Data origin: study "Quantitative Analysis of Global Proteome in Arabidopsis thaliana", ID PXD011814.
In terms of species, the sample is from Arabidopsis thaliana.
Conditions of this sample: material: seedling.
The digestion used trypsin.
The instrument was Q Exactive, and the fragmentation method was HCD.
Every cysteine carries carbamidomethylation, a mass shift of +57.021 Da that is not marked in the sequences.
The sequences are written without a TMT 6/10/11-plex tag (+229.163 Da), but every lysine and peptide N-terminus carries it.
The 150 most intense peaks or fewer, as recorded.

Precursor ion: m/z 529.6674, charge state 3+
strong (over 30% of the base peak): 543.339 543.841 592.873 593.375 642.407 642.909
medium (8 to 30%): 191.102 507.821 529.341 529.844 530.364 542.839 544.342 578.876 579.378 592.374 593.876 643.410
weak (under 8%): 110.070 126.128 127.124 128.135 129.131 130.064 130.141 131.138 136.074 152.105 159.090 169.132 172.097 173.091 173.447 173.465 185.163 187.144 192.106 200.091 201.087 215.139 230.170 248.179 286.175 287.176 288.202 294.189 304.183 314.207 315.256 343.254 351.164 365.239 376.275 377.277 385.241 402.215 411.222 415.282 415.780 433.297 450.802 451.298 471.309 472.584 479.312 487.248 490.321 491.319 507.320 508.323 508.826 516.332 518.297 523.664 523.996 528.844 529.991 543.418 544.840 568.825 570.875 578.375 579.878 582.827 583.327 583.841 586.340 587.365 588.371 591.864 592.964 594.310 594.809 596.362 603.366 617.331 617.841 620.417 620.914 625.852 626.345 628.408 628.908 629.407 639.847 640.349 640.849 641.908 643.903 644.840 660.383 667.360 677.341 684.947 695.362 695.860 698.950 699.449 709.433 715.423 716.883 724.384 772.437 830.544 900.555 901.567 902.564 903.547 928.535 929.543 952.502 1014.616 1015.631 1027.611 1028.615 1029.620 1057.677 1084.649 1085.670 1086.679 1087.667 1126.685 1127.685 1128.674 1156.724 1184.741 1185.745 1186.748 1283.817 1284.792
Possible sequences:
1) IKEAGGAVVLTA, probability 0.99
Modified residues: only the fixed ones | Bonds covered: 9 of 11 | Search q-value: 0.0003 | Order not shown by the fragments: K2-E3, T11-A12
Matched peaks: 126.128: reporter, 127.124: reporter, 128.135: reporter, 129.131: reporter, 130.141: reporter, 131.138: reporter, 173.091: y(2)-H2O, 187.144: int. LT-CO, 191.102: y(2), 192.106: y(2) isotope, 201.087: int. EA, 215.139: int. LT, 230.170: whole tag, 286.175: y(3)-H2O, 287.176: y(3)-H2O isotope, 304.183: y(3), 314.207: int. VLT, 315.256: a(1), 343.254: b(1), 385.241: y(4)-H2O, 415.282: b(3)++, 415.780: b(3)++ isotope, 450.802: b(4)++, 479.312: b(5)++, 507.821: b(6)++, 508.323: b(6)++ isotope, 508.826: b(6)++ 2nd isotope, 523.664: precursor-H2O+++, 523.996: precursor-NH3+++, 543.339: b(7)++, 543.841: b(7)++ isotope, 544.342: b(7)++ 2nd isotope, 544.840: b(7)++ 3rd isotope, 592.873: b(8)++, 593.375: b(8)++ isotope, 593.876: b(8)++ 2nd isotope, 642.407: b(9)++, 642.909: b(9)++ isotope, 643.410: b(9)++ 2nd isotope, 698.950: b(10)++, 699.449: b(10)++ isotope, 1057.677: a(7), 1085.670: b(7), 1086.679: b(7) isotope, 1184.741: b(8), 1185.745: b(8) isotope, 1186.748: b(8) 2nd isotope, 1283.817: b(9)